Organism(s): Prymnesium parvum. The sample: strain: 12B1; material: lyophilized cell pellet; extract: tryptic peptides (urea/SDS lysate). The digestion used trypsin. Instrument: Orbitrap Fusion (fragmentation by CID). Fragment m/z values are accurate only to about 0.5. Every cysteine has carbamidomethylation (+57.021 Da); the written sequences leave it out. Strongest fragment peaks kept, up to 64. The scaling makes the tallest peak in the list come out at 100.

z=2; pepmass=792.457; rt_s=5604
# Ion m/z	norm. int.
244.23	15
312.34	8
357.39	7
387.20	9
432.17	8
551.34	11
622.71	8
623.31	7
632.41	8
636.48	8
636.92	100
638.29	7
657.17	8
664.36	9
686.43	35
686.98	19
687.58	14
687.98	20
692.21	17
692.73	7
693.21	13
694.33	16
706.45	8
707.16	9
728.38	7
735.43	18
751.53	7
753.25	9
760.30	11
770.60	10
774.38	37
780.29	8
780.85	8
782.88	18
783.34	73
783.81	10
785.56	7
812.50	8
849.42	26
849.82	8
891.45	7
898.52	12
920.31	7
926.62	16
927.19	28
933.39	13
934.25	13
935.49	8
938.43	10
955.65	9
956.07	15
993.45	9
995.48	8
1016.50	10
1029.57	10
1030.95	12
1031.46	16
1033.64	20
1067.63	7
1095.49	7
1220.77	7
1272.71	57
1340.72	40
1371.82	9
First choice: LVVPAALAYGQSGLPK, very strong, 99%
Modified residues: none | Matched intensity: 47% | Bonds covered: 9 of 15 | From protein: peptidylprolyl isomerase (AB1Y20_021504, A0AB34JJQ8) | Residues: 147-162 | Observed mass: 1582.899 Da | Residues the ladder does not order: L1-V2, P4-A6, Q11-G13, P15-K16
Peak annotations: y2+ 244.23 | y3+ 357.39 | y7+ 686.43 | y8+ 849.42 | y10+ 1033.64 | y13+ 1272.71 | y13++ 636.92 | y14+ 1371.82 | b3+ 312.34 | b6+ 551.34 | b7+ 664.36 | b8+ 735.43 | b9+ 898.52 | b10+ 955.65 | b14+ 1340.72 | y10-NH3+ 1016.50 | a7+ 636.48 | parent-H2O++ 783.34